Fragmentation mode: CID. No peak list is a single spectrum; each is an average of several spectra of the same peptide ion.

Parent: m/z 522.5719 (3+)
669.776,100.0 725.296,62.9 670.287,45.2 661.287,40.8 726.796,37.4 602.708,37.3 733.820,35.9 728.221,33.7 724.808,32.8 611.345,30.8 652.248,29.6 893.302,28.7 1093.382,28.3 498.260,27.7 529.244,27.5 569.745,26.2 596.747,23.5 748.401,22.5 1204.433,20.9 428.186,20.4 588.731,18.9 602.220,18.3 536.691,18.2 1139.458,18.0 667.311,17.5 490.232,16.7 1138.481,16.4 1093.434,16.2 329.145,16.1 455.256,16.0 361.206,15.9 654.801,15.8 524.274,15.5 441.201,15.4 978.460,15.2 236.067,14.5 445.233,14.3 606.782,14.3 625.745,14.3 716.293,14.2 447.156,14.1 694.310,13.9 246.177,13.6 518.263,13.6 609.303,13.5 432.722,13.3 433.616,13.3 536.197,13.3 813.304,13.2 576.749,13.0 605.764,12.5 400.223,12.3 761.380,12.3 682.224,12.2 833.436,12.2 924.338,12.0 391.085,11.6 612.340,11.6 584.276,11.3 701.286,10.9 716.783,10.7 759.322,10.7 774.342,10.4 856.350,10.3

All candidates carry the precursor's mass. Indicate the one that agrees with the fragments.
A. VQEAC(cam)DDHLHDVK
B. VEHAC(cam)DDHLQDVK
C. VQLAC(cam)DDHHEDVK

Selected: A, VQEAC(cam)DDHLHDVK. Series b and y, matched ions: 10 for A, 3 for B and 5 for C.

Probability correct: 99%
Fragment assignments: {"y2": 246.177, "int. QEA": 329.145, "y3": 361.206, "int. C(cam)DD": 391.085, "y4": 498.260, "y9^2+": 569.745, "y10-NH3^2+": 596.747, "y5": 611.345, "y5 isotope": 612.340, "b11-NH3^2+": 652.248, "y11^2+": 669.776, "y11^2+ isotope": 670.287, "b12-H2O^2+": 701.286, "y12-H2O^2+": 724.808, "y12-NH3^2+": 725.296, "y12^2+": 733.820, "y6": 748.401, "y8": 978.460, "y9": 1138.481}